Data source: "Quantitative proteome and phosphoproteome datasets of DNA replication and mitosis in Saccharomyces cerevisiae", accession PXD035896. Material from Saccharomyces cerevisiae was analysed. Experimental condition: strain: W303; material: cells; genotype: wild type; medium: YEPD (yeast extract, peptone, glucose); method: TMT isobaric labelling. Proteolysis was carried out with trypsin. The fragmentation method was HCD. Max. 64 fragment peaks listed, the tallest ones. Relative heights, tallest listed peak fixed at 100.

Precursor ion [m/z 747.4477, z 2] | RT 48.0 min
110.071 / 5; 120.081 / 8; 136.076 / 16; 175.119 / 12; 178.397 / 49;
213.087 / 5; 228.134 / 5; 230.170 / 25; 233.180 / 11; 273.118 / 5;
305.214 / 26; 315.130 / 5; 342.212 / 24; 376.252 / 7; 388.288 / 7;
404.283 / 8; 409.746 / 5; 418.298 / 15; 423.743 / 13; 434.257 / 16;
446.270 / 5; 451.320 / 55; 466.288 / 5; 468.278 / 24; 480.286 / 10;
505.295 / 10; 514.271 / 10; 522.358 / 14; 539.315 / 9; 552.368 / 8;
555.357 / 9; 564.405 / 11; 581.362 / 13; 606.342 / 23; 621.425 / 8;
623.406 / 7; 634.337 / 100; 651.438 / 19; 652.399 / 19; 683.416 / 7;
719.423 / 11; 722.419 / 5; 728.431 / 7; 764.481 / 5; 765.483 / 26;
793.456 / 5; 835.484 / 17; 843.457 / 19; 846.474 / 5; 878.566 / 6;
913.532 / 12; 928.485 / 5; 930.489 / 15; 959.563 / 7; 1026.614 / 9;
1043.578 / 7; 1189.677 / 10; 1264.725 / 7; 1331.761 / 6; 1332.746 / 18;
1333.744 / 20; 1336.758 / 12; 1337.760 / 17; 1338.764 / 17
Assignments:
  451.320 y1
  564.405 y2
  651.438 y3
  913.532 y5
  1026.614 y6
  468.278 b1
  581.362 b2
  728.431 b3
  843.457 b4
  930.489 b5
  1043.578 b6
  505.295 y6-NH3(2+)
  120.081 F immonium
  136.076 Y immonium
  305.214 tag ion
Candidate sequences:
* (tmtpro)-YIFDSLK(tmtpro) (0.99)
Modifications: a TMTpro tag on the N-terminus and a TMTpro tag on K7
Cleavages seen: 6 of 6
Protein's organism: Saccharomyces cerevisiae
Observed mass: 1492.881 Da
Order not fixed by the main ion series: none